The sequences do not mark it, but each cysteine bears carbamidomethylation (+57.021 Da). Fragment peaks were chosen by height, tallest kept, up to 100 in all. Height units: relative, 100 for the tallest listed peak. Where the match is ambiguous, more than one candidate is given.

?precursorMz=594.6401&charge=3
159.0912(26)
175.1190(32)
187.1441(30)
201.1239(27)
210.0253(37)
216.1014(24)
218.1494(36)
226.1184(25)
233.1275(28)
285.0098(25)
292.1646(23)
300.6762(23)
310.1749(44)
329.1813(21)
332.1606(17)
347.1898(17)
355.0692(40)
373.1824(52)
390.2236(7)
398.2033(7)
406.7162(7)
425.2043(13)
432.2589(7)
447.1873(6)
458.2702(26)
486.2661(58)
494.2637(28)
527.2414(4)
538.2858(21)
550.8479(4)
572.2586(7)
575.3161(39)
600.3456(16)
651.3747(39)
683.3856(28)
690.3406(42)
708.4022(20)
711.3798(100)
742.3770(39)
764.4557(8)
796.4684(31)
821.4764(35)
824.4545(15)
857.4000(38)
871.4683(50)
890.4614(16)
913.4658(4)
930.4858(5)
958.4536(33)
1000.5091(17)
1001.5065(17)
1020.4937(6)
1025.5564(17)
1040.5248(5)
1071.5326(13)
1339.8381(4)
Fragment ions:
201.12 → y2-NH3
218.15 → y2
292.16 → b5++
329.18 → y3-H2O
347.19 → y3
373.18 → b3
458.27 → a4
486.27 → b4
494.26 → y4
683.39 → a6
711.38 → b6
742.38 → y6
796.47 → a7
824.45 → b7
857.40 → y7
958.45 → y8
1040.52 → b9
1071.53 → y9
Proposed sequence: SERIPQLTDFTFEAK (prob. 99%)
Mods: none; Precursor mass error: -0.6 ppm; Intensity explained: 43%; Bonds covered: 10 of 14; Protein: Complement C3 (LOC106569365, A0A1S3LZ12); Location: 1308-1322; Precursor neutral mass: 1780.898 Da; Residues the ladder does not order: S1-R3, F10-T11, A14-K15
Probably mixed in: VEQLKQDLAPYAESLDSEALR (4+), giving y1 175.12, y5 575.32, y6 690.34, y8 890.46, b9 1025.56

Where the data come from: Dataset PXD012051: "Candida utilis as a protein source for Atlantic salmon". The sample originates from Salmo salar. Recorded for this sample: material: blood plasma. Digestion was done with trypsin. Acquisition instrument: Q Exactive.